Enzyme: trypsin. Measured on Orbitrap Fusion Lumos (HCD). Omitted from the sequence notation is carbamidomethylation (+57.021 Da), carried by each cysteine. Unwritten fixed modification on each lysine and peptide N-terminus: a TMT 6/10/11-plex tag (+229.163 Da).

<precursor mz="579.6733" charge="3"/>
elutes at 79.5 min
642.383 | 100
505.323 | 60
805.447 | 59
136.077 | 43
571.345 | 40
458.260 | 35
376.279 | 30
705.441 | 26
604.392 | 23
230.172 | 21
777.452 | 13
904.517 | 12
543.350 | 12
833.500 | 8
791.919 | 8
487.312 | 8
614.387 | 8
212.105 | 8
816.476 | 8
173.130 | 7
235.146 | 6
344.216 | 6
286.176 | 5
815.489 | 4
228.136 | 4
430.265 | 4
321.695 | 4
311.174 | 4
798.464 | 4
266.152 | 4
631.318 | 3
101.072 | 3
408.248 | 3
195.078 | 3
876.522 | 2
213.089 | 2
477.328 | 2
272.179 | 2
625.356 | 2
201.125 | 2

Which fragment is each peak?
  101.072 imm Q
  136.077 imm Y
  173.130 TV-CO internal
  201.125 TV internal
  228.136 NL internal
  230.172 intact tag
  344.216 b1
  376.279 y1
  408.248 y5-H2O++
  430.265 a2
  458.260 b2
  487.312 y2-H2O
  505.323 y2
  543.350 a3
  571.345 b3
  604.392 y3
  614.387 a4
  625.356 b4-NH3
  642.383 b4
  705.441 y4
  777.452 a5
  805.447 b5
  815.489 y5-H2O
  816.476 y5-NH3
  833.500 y5
  876.522 a6
  904.517 b6

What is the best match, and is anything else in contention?
NNLAYVQTVEK, 99%

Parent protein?
NADH-quinone oxidoreductase subunit D (nuoD, Q24UB8), residues 79 to 89.